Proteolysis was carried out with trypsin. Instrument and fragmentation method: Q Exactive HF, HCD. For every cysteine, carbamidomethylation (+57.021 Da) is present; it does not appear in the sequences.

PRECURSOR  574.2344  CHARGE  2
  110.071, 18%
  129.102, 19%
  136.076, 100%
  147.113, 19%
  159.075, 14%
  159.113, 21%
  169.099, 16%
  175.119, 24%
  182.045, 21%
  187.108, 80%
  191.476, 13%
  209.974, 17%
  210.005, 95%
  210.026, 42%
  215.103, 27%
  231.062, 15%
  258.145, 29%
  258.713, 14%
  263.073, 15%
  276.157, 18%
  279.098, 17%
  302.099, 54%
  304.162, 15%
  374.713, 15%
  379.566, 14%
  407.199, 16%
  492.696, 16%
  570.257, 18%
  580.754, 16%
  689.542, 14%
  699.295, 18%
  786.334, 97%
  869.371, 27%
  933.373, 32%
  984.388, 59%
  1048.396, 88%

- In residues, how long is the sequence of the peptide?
  9 residues in total.

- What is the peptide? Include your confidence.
  VDM[Oxidation]SEYMEK (prob. 0.99)

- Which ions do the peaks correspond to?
  y1-H2O 129.102, immonium Y 136.076, y1 147.113, a2 187.108, b2 215.103, y2-H2O 258.145, y2 276.157, y3 407.199, y4 570.257, y5 699.295, y6 786.334, y7-CH4SO 869.371, y7 933.373, y8 1048.396

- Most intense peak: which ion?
  At m/z 136.076 the ion is immonium Y, which denotes the immonium ion of tyrosine.

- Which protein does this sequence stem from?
  Chaperone protein ClpB4, mitochondrial (CLPB4, Q8VYJ7), residues 717 to 725; the same sequence is also encoded elsewhere (other genes: 4).

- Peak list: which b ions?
  b2.

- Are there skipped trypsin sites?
  No missed sites.